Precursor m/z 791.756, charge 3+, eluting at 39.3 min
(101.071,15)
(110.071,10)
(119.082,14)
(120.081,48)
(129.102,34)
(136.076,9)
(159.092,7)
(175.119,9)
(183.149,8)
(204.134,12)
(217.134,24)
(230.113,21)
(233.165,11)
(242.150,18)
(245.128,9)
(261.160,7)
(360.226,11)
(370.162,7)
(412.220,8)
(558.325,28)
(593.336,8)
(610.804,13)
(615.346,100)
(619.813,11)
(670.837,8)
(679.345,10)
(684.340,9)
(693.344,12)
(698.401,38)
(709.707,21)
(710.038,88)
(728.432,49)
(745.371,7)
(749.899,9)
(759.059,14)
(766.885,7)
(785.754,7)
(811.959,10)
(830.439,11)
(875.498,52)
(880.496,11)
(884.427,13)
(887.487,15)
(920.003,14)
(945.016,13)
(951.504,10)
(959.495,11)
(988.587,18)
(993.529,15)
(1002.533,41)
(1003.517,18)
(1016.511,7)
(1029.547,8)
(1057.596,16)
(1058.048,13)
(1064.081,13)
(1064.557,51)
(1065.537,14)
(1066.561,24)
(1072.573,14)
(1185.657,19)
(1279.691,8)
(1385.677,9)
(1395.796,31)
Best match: AGLQDENRPIGSFLFLGPTGVGK
Confidence: 0.99
Mods: none
Elemental formula: C107H169N29O32
Matched intensity: 51%
Backbone bonds with an ion: 14 of 22
Protein: Chaperone protein ClpB (clpB, B2UQD4)
Position in protein: 592-614
Protein's organism: Akkermansia muciniphila
Neutral mass: 2372.246 Da
Order not shown by the fragments: A1-L3, N7-R8, P9-I10, G11-S12, P18-T19, G20-V21, G22-K23
Peak identities: y7 at 615.346 | y9 at 875.498 | y8 at 728.432 | immonium F at 120.081 | y19(2+) at 1002.533 | y1-H2O at 129.102 | y6 at 558.325 | y20(2+) at 1066.561 | b3 at 242.150 | y10 at 988.587 | y19-H2O(2+) at 993.529 | a2 at 101.071 | y18(2+) at 945.016 | y20-NH3(2+) at 1058.048 | b8 at 884.427 | b12-H2O(2+) at 610.804 | b13(2+) at 693.344 | y2 at 204.134 | b12(2+) at 619.813 | int(FL-CO) at 233.165 | y4 at 360.226 | y17(2+) at 880.496 | b13 at 1385.677 | b13-H2O(2+) at 684.340 | int(PTGVG) at 412.220 | y13 at 1279.691 | precursor-H2O(3+) at 785.754 | int(FL) at 261.160

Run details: The specimen is from Akkermansia muciniphila ATCC BAA-835. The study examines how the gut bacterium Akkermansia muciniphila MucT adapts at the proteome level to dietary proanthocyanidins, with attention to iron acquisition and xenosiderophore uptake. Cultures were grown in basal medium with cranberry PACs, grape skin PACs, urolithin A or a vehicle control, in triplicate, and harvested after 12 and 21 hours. Conditions of this sample: strain: MucT (ATCC BAA-835); material: cells; medium: basal medium; treatment: vehicle control; time: 21 h. Enzymatic digestion was performed using trypsin. Measured on Orbitrap Exploris 480 (HCD).